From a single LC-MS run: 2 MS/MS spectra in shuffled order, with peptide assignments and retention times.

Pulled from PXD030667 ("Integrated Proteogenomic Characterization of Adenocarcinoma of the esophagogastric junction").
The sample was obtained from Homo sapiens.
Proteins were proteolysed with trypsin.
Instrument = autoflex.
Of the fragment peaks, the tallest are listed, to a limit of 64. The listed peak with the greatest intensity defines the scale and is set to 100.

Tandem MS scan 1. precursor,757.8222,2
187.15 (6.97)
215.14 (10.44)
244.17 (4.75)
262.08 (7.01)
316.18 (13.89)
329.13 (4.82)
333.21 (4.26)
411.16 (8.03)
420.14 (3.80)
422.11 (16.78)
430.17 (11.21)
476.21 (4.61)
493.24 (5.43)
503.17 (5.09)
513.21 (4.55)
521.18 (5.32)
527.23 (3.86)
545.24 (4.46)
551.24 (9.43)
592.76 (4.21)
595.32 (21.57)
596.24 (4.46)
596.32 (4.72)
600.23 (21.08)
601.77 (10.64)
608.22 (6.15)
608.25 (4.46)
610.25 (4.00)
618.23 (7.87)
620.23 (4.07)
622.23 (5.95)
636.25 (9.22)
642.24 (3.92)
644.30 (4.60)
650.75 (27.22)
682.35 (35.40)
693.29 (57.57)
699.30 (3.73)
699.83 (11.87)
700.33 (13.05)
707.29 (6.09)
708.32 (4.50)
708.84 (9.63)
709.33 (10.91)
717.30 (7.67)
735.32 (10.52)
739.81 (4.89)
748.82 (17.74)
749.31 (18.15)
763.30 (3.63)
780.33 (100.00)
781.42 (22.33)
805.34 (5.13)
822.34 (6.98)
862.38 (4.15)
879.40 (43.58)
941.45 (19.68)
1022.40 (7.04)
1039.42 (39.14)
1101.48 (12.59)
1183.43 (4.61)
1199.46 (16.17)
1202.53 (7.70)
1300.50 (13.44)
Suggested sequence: TLTC(cam)C(cam)VSPNAS(ph)PK (near certain)
Peak annotations: a2 at 187.15 | b2 at 215.14 | y2 at 244.17 | internal TC(cam) at 262.08 | b3 at 316.18 | y3 at 411.16 | internal C(cam)C(cam)V at 420.14 | internal TC(cam)C(cam) at 422.11 | b4 at 476.21 | internal TC(cam)C(cam)V at 521.18 | y10-H3PO4++ at 551.24 | y6-H3PO4 at 595.32 | y5 at 596.24 | y10++ at 600.23 | y11-H3PO4++ at 601.77 | a5 at 608.25 | b5-H2O at 618.23 | b5 at 636.25 | y11-NH3++ at 642.24 | y11++ at 650.75 | y7-H3PO4 at 682.35 | y6 at 693.29 | y12++ at 707.29 | precursor-H3PO4++ at 708.84 | precursor-H3PO4++ 13C at 709.33 | b6-H2O at 717.30 | b6 at 735.32 | precursor-H2O++ at 748.82 | precursor-NH3++ at 749.31 | y7-NH3 at 763.30 | y7 at 780.33 | y8-H3PO4 at 781.42 | b7 at 822.34 | y8-NH3 at 862.38 | y8 at 879.40 | y9-H3PO4 at 941.45 | y9-NH3 at 1022.40 | y9 at 1039.42 | y10-H3PO4 at 1101.48 | y10 at 1199.46 | y11-H3PO4 at 1202.53 | y11 at 1300.50
Recorded at 26.5 min

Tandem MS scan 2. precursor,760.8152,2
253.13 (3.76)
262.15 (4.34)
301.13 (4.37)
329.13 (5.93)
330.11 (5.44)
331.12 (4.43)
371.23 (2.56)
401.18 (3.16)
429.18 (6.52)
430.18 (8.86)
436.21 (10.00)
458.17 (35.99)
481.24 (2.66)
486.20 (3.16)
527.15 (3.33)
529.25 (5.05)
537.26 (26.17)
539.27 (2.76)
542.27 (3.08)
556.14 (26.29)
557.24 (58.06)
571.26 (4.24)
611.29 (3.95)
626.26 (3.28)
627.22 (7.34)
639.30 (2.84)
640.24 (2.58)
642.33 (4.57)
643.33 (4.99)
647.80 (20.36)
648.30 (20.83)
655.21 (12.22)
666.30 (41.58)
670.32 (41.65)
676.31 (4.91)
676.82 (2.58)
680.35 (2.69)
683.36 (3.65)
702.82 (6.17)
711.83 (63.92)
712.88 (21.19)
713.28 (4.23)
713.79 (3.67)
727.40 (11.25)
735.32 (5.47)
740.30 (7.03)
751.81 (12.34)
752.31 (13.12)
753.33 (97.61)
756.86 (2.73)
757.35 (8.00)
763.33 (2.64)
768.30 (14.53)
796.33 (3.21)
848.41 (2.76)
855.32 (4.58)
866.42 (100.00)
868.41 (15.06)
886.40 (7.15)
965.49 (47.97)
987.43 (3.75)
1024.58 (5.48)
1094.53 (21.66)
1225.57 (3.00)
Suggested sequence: AGS(ph)MEVLSETSSSR (near certain)
Peak annotations: y2 at 262.15 | b4-H3PO4 at 329.13 | y4 at 436.21 | b5-H3PO4 at 458.17 | internal S(ph)MEV at 527.15 | y5 at 537.26 | b5 at 556.14 | b6-H3PO4 at 557.24 | a6 at 627.22 | y12-H3PO4++ at 647.80 | y6-H2O at 648.30 | b6 at 655.21 | y6 at 666.30 | b7-H3PO4 at 670.32 | y13-H3PO4++ at 676.31 | precursor-H3PO4++ at 711.83 | y7-H2O at 735.32 | a7 at 740.30 | precursor-H2O++ at 751.81 | precursor-NH3++ at 752.31 | y7 at 753.33 | b8-H3PO4 at 757.35 | b7 at 768.30 | y8-H2O at 848.41 | b8 at 855.32 | y8 at 866.42 | b9-H3PO4 at 886.40 | y9 at 965.49 | b10-H3PO4 at 987.43 | y10 at 1094.53 | y11 at 1225.57
Recorded at 34.1 min